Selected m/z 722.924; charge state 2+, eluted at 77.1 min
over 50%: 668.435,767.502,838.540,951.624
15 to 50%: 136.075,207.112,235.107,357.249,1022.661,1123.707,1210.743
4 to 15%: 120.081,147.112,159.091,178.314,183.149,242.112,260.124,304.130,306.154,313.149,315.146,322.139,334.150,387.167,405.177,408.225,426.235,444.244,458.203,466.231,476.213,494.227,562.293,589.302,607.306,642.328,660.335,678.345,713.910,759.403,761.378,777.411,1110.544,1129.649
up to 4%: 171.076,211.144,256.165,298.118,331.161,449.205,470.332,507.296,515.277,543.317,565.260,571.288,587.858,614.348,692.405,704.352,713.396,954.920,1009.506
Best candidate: AYSTALAVPTLPIK (99%)
Modifications: none
Formula: C68H113N15O19
Monoisotopic mass: 1443.8337 Da
Share of listed intensity explained: 80%
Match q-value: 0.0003
Order not fixed by the main ion series: A1-Y2, P9-T10, P12-I13
Ions assigned: 136.075 imm Y, 147.112 y1, 183.149 internal LP-CO, 207.112 a2, 211.144 internal LP, 235.107 b2, 242.112 internal STA-H2O, 256.165 internal ALA, 260.124 internal STA, 304.130 b3-H2O, 322.139 b3, 357.249 y3, 405.177 b4-H2O, 466.231 a5, 470.332 y4, 476.213 b5-H2O, 494.227 b5, 589.302 b6-H2O, 607.306 b6, 660.335 b7-H2O, 668.435 y6, 678.345 b7, 713.910 parent-H2O++, 759.403 b8-H2O, 767.502 y7, 777.411 b8, 838.540 y8, 951.624 y9, 1022.661 y10, 1123.707 y11, 1210.743 y12

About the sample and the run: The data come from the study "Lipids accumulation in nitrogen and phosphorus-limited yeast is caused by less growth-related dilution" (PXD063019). Species listed for the study: Yarrowia lipolytica and Rhodotorula toruloides. Experimental condition: strain: IFO0880; material: cells; method: label-free data-dependent acquisition, Orbitrap Fusion Lumos. Digested with trypsin. Ion dissociation was performed by HCD.